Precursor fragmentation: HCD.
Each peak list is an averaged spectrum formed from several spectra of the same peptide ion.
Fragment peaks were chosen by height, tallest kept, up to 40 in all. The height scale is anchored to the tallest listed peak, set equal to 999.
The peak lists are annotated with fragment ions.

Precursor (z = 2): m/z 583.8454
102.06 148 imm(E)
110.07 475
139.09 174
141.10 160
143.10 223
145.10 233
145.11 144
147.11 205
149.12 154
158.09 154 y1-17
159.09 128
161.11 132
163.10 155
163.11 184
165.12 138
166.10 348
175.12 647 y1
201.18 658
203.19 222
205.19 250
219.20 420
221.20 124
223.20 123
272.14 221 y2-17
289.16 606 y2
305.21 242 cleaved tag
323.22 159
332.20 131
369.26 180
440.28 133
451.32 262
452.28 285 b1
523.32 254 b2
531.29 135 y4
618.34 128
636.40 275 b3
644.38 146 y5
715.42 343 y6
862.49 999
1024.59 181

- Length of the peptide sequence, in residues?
  Peptide length = 7 residues.

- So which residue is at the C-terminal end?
  Arginine, written R.

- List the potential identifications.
  [iTRAQ8plex]-FALIENR - 0.99

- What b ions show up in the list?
  b1, b2 and b3.